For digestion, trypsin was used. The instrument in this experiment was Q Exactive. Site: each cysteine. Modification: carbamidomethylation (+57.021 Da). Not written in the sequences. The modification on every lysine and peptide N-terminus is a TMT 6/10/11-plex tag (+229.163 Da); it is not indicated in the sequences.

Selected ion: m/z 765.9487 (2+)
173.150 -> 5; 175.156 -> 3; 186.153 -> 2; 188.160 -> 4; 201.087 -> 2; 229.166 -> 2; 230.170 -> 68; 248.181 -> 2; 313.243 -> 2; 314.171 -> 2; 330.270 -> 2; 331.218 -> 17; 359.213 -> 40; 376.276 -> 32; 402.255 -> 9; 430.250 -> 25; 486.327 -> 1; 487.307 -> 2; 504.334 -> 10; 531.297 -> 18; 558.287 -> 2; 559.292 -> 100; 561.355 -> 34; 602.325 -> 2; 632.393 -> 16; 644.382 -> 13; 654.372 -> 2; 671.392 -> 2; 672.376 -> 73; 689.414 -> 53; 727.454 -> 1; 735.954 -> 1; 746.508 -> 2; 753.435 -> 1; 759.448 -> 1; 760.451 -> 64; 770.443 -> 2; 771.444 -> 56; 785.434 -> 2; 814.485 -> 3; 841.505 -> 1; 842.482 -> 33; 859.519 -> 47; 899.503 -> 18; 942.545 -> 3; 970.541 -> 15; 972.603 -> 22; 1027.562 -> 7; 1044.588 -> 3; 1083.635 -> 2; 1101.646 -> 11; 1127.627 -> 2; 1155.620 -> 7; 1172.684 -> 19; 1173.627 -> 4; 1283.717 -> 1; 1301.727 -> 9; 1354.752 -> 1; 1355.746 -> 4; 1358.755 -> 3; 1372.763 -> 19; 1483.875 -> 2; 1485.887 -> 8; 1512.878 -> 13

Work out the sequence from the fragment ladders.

Charge 2+ and m/z 765.9487 put the neutral mass of the precursor at 1529.883 Da.

Reading from the C-terminal end, the y series starts at water plus a proton (19.018):
y1 376.276: +357.258 = K(+229.16)
y2 504.334: +128.058 = Q
y3 561.355: +57.021 = G
y4 632.393: +71.038 = A
y5 689.414: +57.021 = G
y6 760.451: +71.037 = A
y7 859.519: +99.068 = V
y8 972.603: +113.084 = L/I
y9 1101.646: +129.043 = E
y10 1172.684: +71.038 = A
Whole peptide (MH+) minus the last y ion: 358.21 = E with the terminal +229.16

The b ladder begins at 1.007 (a proton) and is read from the N-terminus:
b1 359.213: +358.206 = E with the terminal +229.16
b2 430.250: +71.037 = A
b3 559.292: +129.042 = E
b4 672.376: +113.084 = L/I
b5 771.444: +99.068 = V
b6 842.482: +71.038 = A
b7 899.503: +57.021 = G
b8 970.541: +71.038 = A
b9 1027.562: +57.021 = G
b10 1155.620: +128.058 = Q
The gap from the last b ion to the whole peptide (MH+, less water) is 357.26, which corresponds to K(+229.16)

So the match is EAEIVAGAGQK, and its mass works out to 1529.882 Da. Telling L from I takes more than these masses.

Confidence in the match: very high
Labelled peaks:
559.292	b(3)
672.376	b(4)
230.170	cleaved tag
760.451	y(6)
771.444	b(5)
689.414	y(5)
859.519	y(7)
359.213	b(1)
561.355	y(3)
842.482	b(6)
376.276	y(1)
430.250	b(2)
972.603	y(8)
1172.684	y(10)
899.503	b(7)
531.297	a(3)
331.218	a(1)
632.393	y(4)
970.541	b(8)
644.382	a(4)
1101.646	y(9)
504.334	y(2)
402.255	a(2)
1155.620	b(10)
1027.562	b(9)
942.545	a(8)
814.485	a(6)
314.171	int(AEI)
487.307	y(2)-NH3
1127.627	a(10)
654.372	b(4)-H2O
1083.635	y(9)-H2O
201.087	int(AE)
486.327	y(2)-H2O
753.435	b(5)-H2O